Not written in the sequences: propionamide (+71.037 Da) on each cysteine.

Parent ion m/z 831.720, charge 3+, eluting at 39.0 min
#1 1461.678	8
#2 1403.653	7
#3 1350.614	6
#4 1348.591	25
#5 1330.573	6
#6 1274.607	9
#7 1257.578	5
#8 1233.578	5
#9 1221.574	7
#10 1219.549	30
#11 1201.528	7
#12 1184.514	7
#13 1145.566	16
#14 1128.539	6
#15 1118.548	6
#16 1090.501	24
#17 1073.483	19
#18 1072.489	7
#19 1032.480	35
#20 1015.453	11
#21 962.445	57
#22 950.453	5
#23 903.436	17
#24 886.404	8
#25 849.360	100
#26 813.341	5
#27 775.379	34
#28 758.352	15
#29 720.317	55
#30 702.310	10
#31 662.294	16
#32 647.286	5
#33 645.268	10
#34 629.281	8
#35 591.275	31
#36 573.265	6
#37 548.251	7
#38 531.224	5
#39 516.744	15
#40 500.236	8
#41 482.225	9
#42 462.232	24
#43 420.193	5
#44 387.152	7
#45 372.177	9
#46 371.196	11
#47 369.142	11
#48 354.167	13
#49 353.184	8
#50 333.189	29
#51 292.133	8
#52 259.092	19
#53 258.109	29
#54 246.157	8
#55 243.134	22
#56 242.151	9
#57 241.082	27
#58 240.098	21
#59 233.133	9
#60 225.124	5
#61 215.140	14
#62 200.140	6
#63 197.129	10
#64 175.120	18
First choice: KM(+31.99)QQNIQELEEQLEEEESAR
Posterior probability: 90%
Alternatives: -
Calculated monoisotopic mass: 2492.1337 Da
Matched intensity: 91%
Bond coverage: 18 of 19
Precursor neutral mass: 2492.138 Da
Assigned peaks: [(175.120, "y1 +R"), (246.157, "y2 +A"), (333.189, "y3 +S"), (462.232, "y4 +E"), (591.275, "y5 +E"), (720.317, "y6 +E"), (849.360, "y7 +E"), (962.445, "y8 +L"), (1090.501, "y9 +Q"), (1219.549, "y10 +E"), (1348.591, "y11 +E"), (1461.678, "y12 +L"), (292.133, "b2 +KM(+31.99)"), (420.193, "b3 +Q"), (548.251, "b4 +Q"), (662.294, "b5 +N"), (775.379, "b6 +I"), (903.436, "b7 +Q"), (1032.480, "b8 +E"), (516.744, "b8 2+"), (1145.566, "b9 +L"), (1274.607, "b10 +E"), (1403.653, "b11 +E"), (573.265, "y5-H2O"), (702.310, "y6-H2O"), (1072.489, "y9-H2O"), (1073.483, "y9-NH3"), (1201.528, "y10-H2O"), (1330.573, "y11-H2O"), (531.224, "b4-NH3"), (645.268, "b5-NH3"), (758.352, "b6-NH3"), (886.404, "b7-NH3"), (1015.453, "b8-NH3"), (1128.539, "b9-NH3"), (1257.578, "b10-NH3"), (215.140, "EL-CO internal"), (225.124, "EL-H2O internal"), (240.098, "QE-H2O internal"), (241.082, "EE-H2O internal"), (242.151, "IQ internal"), (243.134, "EL internal"), (258.109, "QE internal"), (259.092, "EE internal"), (353.184, "IQE-H2O internal"), (354.167, "ELE-H2O internal"), (369.142, "EEQ-H2O internal"), (371.196, "IQE internal"), (372.177, "ELE internal"), (387.152, "EEQ internal"), (500.236, "QELE internal")]

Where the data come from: Organism: Homo sapiens. Conditions of this sample: material: primary hepatic stellate cells; treatment: vehicle (PBS); time: 1 h; extract: anti-His tag co-immunoprecipitation. The protease used was trypsin. Peptides were fragmented with HCD and the spectra were recorded on Orbitrap Fusion.